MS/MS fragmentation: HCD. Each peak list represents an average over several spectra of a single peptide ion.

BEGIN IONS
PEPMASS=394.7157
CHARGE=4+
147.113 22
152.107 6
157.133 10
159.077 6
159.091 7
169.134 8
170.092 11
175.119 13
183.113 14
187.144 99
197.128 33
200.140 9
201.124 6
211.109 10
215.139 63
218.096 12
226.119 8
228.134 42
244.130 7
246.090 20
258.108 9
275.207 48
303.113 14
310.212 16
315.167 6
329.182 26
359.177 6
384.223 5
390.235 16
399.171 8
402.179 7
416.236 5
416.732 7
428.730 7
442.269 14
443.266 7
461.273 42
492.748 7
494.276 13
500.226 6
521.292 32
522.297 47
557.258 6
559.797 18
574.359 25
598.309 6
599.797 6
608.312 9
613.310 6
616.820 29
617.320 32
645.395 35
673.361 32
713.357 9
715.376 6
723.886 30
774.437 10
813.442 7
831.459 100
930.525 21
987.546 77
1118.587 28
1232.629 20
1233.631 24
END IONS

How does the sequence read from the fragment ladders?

A precursor at m/z 394.7157 with charge 4+ means a neutral mass of 1574.834 Da.

y series (read from the C-terminus; start 19.018, water plus a proton):
y1 147.113: +128.095 = K
y2 275.207: +128.094 = K
y3 390.235: +115.028 = D
y4 461.273: +71.038 = A
y5 574.359: +113.086 = L/I
y6 645.395: +71.036 = A
y7 774.437: +129.042 = E
y8 831.459: +57.022 = G
y9 930.525: +99.066 = V
y10 987.546: +57.021 = G
Subtract the last y ion from the whole peptide (MH+): 588.29 = a gap, left open

Series: b; read from: N-terminus; start: a proton (1.007):
b2 215.139: +214.132 = a gap (could be L/I + T, in either order)
b4 442.269: +227.130 = a gap (could be A + R, or L/I + N, or Q + V, in either order)

Between the cleavages of b 442.269 and y 987.546, by the precursor mass: 147.03 = M(+15.99)

From these steps alone: <gap 214.132><gap 227.130>M[Oxidation]GVGEALADKK. Mass does not tell L from I, so L stands for either.

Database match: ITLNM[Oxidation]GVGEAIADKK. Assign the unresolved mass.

The gap of 214.132 is IT, calculated 214.132.
The gap of 227.130 is LN, calculated 227.127.
Calculated mass 1574.834 Da; observed 1574.834 Da.

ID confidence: 99%
Ion assignments: y1 = 147.113, a2 = 187.144, b2-H2O = 197.128, internal-LN-CO = 200.140, b2 = 215.139, internal-LN = 228.134, internal-DK = 244.130, internal-GEA = 258.108, y2 = 275.207, b3-H2O = 310.212, internal-ADK = 315.167, internal-TLN = 329.182, y3 = 390.235, y8 2+ = 416.236, b4 = 442.269, y4-H2O = 443.266, y4 = 461.273, y10 2+ = 494.276, y5 = 574.359, y6 = 645.395, b14 2+ = 715.376, y7 = 774.437, y8-H2O = 813.442, y8 = 831.459, y9 = 930.525, y10 = 987.546